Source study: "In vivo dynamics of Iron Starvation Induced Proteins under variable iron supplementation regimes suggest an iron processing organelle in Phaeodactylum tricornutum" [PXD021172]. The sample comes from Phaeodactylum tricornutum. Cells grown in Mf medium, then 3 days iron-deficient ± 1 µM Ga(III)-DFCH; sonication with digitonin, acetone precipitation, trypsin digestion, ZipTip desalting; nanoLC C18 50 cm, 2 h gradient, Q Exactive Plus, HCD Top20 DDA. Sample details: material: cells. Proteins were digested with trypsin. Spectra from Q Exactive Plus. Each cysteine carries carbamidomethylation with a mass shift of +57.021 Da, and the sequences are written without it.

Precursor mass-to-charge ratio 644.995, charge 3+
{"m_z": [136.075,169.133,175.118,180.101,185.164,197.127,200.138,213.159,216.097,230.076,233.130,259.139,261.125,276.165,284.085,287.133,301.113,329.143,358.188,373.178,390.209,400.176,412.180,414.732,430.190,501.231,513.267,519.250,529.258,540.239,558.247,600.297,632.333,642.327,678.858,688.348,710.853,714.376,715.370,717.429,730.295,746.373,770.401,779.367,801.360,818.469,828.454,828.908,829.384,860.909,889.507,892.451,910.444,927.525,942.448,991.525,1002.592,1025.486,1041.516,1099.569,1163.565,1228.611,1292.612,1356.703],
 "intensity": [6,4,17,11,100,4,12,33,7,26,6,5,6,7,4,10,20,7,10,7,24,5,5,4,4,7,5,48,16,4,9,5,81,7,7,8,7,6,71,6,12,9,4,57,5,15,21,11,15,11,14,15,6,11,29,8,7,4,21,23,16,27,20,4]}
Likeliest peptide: IVNDAKEGDVIM(ox)LENTR, probability 99%
Modified residues: oxidation on M12
Formula: C80H137N23O30S
Explained intensity: 80%
Bonds covered: 14 of 16
Protein: Phosphoglycerate kinase (PGK1, Q9M7P7)
Organism: Phaeodactylum tricornutum
Peaks accounted for: 185.164 [a2], 632.333 [y5], 715.370 [y6-CH4SO], 779.367 [y6], 519.250 [y4], 213.159 [b2], 942.448 [b9], 1228.611 [y11-CH4SO], 230.076 [internal-ND], 390.209 [y3], 1099.569 [y10-CH4SO], 828.454 [y7-CH4SO], 1041.516 [b10], 301.113 [internal-NDA], 1292.612 [y11], 175.118 [y1], 1163.565 [y10], 892.451 [y7], 200.138 [internal-AK], 828.908 [y15-CH4SO^2], 860.909 [y15^2], 927.525 [y8-CH4SO], 746.373 [y13^2], 991.525 [y8], 710.853 [y12^2], 276.165 [y2], 329.143 [internal-VND], 216.097 [internal-NT], 373.178 [y3-NH3], 678.858 [y12-CH4SO^2], 714.376 [y13-CH4SO^2], 261.125 [internal-IM(ox)], 910.444 [y16^2], 233.130 [internal-IM(ox)-CO], 259.139 [y2-NH3], 513.267 [b5], 770.401 [b7], 1356.703 [y12-CH4SO], 430.190 [internal-KEGD]
Probably co-isolated: TGQLATSGVVLSR (2+), giving 287.133 [b3], 818.469 [y8], 889.507 [y9], 1002.592 [y10]